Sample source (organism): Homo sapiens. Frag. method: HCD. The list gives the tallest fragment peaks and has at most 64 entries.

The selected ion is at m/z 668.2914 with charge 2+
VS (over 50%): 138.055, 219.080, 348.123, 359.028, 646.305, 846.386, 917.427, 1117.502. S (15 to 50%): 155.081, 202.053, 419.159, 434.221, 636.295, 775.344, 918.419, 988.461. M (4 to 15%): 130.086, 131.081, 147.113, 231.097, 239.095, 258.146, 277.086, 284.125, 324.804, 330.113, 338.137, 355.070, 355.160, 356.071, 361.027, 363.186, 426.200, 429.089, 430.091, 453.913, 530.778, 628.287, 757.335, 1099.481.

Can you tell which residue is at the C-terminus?
Lysine, i.e. K.

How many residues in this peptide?
Length: 13 residues.

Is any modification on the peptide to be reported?
Yes, it bears oxidation on M2.

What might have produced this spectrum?
AM(ox)EAAAEPDASEK
Chance of being right: 0.99

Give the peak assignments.
147.113 y1, 363.186 y3, 434.221 y4, 646.305 y6, 775.344 y7, 846.386 y8, 917.427 y9, 988.461 y10, 1117.502 y11, 219.080 b2, 348.123 b3, 419.159 b4, 130.086 y1-NH3, 258.146 y2-H2O, 628.287 y6-H2O, 757.335 y7-H2O, 1099.481 y11-H2O, 155.081 b2-CH4SO, 284.125 b3-CH4SO, 330.113 b3-H2O, 355.160 b4-CH4SO, 426.200 b5-CH4SO, 636.295 p-CH4SO²⁺, 277.086 M(ox)E internal

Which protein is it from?
Heterogeneous nuclear ribonucleoprotein U-like protein 2 (HNRNPUL2, Q1KMD3), residues 118 to 130.